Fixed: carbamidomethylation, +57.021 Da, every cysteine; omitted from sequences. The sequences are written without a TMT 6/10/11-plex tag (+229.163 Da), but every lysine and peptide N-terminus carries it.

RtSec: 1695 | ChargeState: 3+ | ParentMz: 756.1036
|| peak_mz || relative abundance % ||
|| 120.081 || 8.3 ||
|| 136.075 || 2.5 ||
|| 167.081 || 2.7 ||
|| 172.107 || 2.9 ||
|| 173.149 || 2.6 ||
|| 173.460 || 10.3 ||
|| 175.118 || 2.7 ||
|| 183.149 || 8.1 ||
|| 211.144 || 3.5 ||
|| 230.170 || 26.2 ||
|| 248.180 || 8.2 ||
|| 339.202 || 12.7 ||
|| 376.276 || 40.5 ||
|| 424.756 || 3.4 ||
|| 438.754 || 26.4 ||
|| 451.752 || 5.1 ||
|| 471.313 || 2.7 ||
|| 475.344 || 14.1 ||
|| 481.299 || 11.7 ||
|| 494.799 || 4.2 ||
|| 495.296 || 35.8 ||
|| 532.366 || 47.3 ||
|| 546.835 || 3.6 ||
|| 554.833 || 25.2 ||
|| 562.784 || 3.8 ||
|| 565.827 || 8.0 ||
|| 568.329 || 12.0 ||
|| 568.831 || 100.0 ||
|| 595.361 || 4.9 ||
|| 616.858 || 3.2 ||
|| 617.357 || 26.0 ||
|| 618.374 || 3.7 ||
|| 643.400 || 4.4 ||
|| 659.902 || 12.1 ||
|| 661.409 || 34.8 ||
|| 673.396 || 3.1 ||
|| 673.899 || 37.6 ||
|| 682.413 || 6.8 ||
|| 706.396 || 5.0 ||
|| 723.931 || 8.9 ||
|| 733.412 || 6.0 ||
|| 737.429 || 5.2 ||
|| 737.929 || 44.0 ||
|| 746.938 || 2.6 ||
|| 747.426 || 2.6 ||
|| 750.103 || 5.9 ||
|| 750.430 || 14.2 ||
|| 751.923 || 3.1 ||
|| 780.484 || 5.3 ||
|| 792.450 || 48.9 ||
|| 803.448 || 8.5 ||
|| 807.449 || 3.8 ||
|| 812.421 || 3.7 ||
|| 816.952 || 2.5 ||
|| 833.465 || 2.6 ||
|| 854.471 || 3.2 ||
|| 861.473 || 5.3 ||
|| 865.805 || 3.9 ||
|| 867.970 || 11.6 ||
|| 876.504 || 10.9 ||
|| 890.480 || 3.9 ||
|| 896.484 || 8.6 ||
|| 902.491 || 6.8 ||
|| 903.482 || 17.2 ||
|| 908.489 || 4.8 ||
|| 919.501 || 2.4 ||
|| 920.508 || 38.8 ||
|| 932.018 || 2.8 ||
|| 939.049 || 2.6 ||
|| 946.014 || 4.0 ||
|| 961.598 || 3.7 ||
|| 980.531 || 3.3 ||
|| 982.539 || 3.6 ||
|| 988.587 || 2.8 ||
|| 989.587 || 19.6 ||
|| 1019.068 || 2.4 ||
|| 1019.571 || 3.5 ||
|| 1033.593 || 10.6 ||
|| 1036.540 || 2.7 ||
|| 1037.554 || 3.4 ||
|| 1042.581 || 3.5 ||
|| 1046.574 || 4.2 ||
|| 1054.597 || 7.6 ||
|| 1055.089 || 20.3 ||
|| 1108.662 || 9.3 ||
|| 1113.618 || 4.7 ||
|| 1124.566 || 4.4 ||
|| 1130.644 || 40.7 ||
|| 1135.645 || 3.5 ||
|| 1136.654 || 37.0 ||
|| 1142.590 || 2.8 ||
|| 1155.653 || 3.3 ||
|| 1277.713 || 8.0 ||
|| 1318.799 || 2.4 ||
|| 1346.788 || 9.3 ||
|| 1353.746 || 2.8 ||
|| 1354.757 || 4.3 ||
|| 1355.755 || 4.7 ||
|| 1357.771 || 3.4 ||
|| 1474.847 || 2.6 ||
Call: CKELFPIQMEGVK, 0.99
PTMs: only the fixed ones
Mass error: +2.5 ppm
Share of listed intensity explained: 73%
Bond coverage: 11 of 12
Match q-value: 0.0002
Taxon: Homo sapiens
Measured neutral mass: 2265.289 Da
Residues whose order the peaks leave open: K2-E3
Interpreted peaks: immonium F 120.08 | internal PI-CO 183.15 | internal PI 211.14 | whole tag 230.17 | internal PIQ 339.20 | y1 376.28 | b3(2+) 438.75 | y6-H2O(2+) 451.75 | y2 475.34 | b4(2+) 495.30 | y3 532.37 | y8(2+) 565.83 | b5(2+) 568.83 | b6(2+) 617.36 | y4-H2O 643.40 | y4 661.41 | b7(2+) 673.90 | b8(2+) 737.93 | p-H2O(3+) 750.10 | p-NH3(3+) 750.43 | y5 792.45 | b9(2+) 803.45 | b10(2+) 867.97 | b3 876.50 | b11(2+) 896.48 | y6-H2O 902.49 | y6-NH3 903.48 | y6 920.51 | y12(2+) 939.05 | b12(2+) 946.01 | b4 989.59 | y7 1033.59 | a5 1108.66 | y8-NH3 1113.62 | y8 1130.64 | b5 1136.65 | y9 1277.71 | a7 1318.80 | b7 1346.79 | b8 1474.85

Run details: The analysed material came from Homo sapiens. Conditions of this sample: material: sperm from semen; clinical group: normal. Digested with trypsin. MS/MS on Orbitrap Fusion, fragmentation by HCD.